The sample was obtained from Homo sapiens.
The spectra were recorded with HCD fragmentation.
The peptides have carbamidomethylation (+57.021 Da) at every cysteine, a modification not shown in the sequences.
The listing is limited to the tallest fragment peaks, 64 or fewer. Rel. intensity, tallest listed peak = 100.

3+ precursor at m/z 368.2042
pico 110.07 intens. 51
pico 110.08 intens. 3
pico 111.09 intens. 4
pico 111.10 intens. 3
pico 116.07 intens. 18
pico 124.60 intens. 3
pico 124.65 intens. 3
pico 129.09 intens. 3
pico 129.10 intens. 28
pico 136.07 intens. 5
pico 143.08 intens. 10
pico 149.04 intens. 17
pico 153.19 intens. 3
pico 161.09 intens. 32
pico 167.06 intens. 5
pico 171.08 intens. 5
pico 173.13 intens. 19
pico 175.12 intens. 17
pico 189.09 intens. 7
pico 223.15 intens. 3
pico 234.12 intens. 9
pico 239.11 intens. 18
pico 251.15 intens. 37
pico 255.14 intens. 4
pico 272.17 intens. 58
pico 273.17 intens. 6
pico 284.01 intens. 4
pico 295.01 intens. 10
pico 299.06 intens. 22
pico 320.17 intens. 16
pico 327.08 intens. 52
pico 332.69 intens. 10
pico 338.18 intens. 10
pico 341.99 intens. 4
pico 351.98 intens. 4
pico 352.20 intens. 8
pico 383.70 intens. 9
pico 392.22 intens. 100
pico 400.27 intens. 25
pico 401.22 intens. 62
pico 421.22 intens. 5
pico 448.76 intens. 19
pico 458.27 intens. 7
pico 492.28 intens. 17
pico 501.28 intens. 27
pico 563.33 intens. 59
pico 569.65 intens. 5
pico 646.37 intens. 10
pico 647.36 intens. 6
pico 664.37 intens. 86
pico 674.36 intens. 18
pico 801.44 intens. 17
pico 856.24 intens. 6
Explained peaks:
immonium H 110.07
immonium Y 136.07
a2 161.09
b2-H2O 171.08
y1 175.12
b2 189.09
internal-LH-CO 223.15
internal-HT 239.11
internal-LH 251.15
y2-NH3 255.14
y2 272.17
internal-SLH-H2O 320.17
y5^2 332.69
internal-SLH 338.18
internal-LHT 352.20
y6-H2O^2 392.22
y3 400.27
y6^2 401.22
b4-H2O 421.22
y7-H2O^2 448.76
y8-H2O^2 492.28
y8^2 501.28
y4 563.33
y5-H2O 646.37
y5 664.37
y6 801.44
Candidate: TSLHTYKPR
Reliability: 99%
Lower-ranked matches: -
PTMs: none
Formula: C49H79N15O14
Monoisotopic mass: 1101.5931 Da
Bonds covered: 8 of 8
Stretches of unproven order: none